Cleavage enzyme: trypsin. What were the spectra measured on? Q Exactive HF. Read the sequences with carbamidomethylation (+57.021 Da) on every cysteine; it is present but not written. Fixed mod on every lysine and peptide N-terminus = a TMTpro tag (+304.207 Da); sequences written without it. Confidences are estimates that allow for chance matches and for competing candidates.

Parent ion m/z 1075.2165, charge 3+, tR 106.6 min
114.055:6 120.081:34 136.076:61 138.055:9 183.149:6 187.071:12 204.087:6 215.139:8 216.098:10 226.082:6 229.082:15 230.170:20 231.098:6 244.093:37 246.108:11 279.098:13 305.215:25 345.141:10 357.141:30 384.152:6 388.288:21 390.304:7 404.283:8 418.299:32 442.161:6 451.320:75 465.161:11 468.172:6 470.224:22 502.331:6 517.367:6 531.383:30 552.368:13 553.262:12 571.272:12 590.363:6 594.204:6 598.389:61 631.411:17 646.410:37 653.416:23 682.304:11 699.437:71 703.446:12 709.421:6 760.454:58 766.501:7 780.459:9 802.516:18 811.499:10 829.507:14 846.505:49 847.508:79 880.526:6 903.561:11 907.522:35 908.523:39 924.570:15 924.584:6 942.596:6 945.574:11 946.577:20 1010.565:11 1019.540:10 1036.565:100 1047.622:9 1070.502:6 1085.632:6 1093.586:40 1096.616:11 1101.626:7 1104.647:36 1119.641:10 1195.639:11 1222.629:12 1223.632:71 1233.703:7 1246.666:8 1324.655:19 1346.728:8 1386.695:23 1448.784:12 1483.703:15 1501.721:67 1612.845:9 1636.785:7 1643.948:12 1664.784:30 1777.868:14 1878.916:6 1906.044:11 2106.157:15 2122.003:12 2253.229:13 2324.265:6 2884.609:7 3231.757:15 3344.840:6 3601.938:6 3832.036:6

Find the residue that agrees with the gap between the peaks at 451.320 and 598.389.
For a gap of 147.069, the match is phenylalanine (F), with residue mass 147.068.

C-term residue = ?
K, that is, lysine.

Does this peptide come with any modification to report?
No, none to report.

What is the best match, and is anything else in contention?
LIDNFEGEYDYITNEGTVFTFK
Reliability: 0.99
Next best: none found

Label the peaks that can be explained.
{"451.32": "y1", "598.39": "y2", "699.44": "y3", "846.51": "y4", "945.57": "y5", "1346.73": "y9", "418.30": "b1", "531.38": "b2", "646.41": "b3", "760.45": "b4", "907.52": "b5", "1036.57": "b6", "1093.59": "b7", "1222.63": "b8", "1085.63": "y7-H2O", "1019.54": "b6-NH3", "1483.70": "b10-NH3", "390.30": "a1", "345.14": "TNE internal", "442.16": "YDY internal", "465.16": "GEYD internal", "120.08": "imm(F)", "136.08": "imm(Y)", "305.22": "intact tag", "908.52": "b5 iso1"}

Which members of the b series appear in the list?
b1, b2, b3, b4, b5, b6, b7 and b8.

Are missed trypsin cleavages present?
No site was missed.